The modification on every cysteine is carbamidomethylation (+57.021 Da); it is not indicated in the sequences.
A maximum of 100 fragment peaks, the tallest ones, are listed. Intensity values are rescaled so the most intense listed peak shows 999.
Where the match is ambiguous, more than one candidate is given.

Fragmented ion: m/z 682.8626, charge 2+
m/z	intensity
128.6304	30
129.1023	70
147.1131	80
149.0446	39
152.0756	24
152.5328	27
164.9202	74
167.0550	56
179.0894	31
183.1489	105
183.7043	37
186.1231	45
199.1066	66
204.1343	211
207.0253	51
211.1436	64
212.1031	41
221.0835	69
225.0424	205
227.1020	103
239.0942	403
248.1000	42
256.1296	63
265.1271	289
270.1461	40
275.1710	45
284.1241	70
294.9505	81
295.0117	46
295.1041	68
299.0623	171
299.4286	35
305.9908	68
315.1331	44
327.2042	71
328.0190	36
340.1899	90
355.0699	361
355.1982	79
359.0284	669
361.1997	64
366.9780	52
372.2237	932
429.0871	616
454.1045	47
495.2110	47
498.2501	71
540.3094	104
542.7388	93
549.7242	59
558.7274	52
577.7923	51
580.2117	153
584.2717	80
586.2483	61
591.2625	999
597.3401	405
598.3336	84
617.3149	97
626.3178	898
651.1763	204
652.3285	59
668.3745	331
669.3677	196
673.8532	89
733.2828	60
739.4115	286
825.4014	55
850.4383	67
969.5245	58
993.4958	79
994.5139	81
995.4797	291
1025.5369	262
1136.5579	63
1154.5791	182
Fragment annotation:
* 147.1131 = y1 +K
* 204.1343 = y2 +G
* 275.1710 = y3 +A
* 372.2237 = y4 +P
* 540.3094 = y6 +PA
* 597.3401 = y7 +G
* 668.3745 = y8 +A
* 739.4115 = y9 +A
* 1025.5369 = y12 +GTQ
* 1154.5791 = y13 +E
* 577.7923 = y13 2+
* 211.1436 = b2 +LP
* 340.1899 = b3 +E
* 498.2501 = b5 +GT
* 626.3178 = b6 +Q
* 825.4014 = b9 +AAG
* 993.4958 = b11 +PA
* 129.1023 = y1-H2O
* 186.1231 = y2-H2O
* 355.1982 = y4-NH3
* 850.4383 = y10-NH3
* 1136.5579 = y13-H2O
* 617.3149 = y14-H2O 2+
* 183.1489 = a2
* 673.8532 = parent-H2O 2+
* 199.1066 = internal PE-CO
* 227.1020 = internal PE
* 284.1241 = internal PEG
ID: LPEGTQAAGPAPAGK, probability 99%
Formula: C59H97N17O20; Precursor error: +0.8 ppm; Intensity explained: 43%; Protein: Proline and serine-rich protein 2 (PROSER2, Q86WR7); Position in protein: 123-137; Species: Homo sapiens; Stretches of unproven order: L1-P2, G4-T5, P10-A11

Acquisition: The sample was taken from Homo sapiens. Peptide fragmentation: HCD.